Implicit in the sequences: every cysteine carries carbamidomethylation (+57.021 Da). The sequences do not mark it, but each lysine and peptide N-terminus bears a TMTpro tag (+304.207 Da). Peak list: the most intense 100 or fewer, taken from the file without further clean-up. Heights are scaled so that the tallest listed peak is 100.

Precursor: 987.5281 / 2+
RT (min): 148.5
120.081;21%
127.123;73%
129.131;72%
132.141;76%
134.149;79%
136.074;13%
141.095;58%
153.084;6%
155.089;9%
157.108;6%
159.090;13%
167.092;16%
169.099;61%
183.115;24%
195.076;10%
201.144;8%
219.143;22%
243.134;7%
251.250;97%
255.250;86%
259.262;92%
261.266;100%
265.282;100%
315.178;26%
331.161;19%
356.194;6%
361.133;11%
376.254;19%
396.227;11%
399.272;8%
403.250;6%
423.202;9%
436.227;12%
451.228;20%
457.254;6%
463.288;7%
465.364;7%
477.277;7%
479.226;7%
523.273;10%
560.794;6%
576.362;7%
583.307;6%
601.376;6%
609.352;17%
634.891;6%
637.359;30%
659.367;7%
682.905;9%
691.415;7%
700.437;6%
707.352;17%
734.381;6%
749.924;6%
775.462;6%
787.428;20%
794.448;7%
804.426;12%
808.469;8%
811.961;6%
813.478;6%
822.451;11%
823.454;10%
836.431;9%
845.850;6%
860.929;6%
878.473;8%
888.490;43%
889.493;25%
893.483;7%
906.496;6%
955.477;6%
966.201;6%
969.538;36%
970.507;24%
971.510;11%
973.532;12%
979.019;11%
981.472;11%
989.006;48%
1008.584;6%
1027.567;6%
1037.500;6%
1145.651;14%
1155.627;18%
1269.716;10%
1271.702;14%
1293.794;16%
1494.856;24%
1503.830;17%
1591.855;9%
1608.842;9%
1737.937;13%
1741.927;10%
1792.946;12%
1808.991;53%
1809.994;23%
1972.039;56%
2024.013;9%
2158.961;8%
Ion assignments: 120.081 Imm-F, 127.123 tag reporter, 129.131 tag reporter, 132.141 tag reporter, 134.149 tag reporter, 376.254 b1, 479.226 y4, 659.367 b4, 787.428 b5, 888.490 b6, 889.493 b6 isotope, 969.538 b7-H2O, 970.507 b7-NH3, 971.510 b7-NH3 isotope, 979.019 prec-NH3++, 1155.627 b9, 1737.937 b14, 1808.991 b15, 1809.994 b15 isotope
Peptide: APGEQTVPALNLQNAF
Estimated confidence: high
Lower-ranked matches: none close
Precursor mass error: -6.4 ppm
Cleavages seen: 8 of 15
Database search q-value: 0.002
Order not shown by the fragments: P2-E4, V7-A9, L10-L12, Q13-N14

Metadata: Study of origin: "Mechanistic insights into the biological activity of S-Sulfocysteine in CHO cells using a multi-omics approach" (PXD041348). Organism: Cricetulus griseus. Conditions of this sample: run type: fraction series; strain: CHO-K1 GS; material: cells; extract: tryptic peptides, high pH reversed-phase fraction; fraction: fraction 3. The digest was prepared with trypsin. Recorded on timsTOF Pro.